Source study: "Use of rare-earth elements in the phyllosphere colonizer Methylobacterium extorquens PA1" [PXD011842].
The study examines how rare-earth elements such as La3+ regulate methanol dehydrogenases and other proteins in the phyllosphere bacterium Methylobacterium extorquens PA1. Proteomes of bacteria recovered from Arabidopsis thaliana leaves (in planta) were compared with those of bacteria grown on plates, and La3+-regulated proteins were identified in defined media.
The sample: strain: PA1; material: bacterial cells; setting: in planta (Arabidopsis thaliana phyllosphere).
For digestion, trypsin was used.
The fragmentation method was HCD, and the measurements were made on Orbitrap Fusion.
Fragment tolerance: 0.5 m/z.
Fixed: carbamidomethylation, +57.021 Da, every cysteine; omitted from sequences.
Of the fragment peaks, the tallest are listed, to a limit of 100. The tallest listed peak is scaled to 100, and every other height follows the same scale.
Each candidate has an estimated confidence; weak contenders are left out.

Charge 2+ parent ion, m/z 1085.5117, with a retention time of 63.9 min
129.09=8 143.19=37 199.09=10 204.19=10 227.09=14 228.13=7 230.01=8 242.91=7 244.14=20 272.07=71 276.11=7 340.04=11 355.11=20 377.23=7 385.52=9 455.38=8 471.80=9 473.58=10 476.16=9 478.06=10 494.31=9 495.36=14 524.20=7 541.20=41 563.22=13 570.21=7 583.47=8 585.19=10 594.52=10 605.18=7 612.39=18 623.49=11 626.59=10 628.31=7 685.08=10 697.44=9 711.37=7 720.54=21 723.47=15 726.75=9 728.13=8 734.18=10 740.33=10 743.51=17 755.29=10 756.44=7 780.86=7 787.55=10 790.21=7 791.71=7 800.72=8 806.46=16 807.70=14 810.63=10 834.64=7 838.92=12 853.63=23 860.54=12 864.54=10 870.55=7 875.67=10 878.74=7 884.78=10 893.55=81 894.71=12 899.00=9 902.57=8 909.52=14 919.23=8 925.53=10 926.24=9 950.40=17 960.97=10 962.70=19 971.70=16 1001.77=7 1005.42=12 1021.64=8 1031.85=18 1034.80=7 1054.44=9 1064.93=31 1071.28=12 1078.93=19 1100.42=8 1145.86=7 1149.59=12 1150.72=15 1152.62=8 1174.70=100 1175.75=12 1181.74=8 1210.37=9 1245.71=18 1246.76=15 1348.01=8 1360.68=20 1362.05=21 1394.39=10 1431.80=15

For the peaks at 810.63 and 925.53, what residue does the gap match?
Subtraction gives 114.90, which matches the residue mass of aspartate (D) (115.03).

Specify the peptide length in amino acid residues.
It contains 20 residues.

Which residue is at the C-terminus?
Residue: arginine (R).

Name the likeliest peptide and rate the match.
AAELPEQADAPDEIDESITR (very high)

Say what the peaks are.
b2 (143.19), a3 (244.14), b3 (272.07), a6 (583.47), y11 2+ (623.49), a7 (711.37), y6 (720.54), b8 (810.63), y16 2+ (893.55), b9 (925.53), y8 (962.70), y10 (1174.70), y10 iso1 (1175.75), y11 (1245.71), y11 iso1 (1246.76), y12 (1360.68), y13 (1431.80)

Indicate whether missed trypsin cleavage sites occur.
Count: 0.

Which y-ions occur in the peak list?
y6, y8, y10, y11, y12, y13 and y16.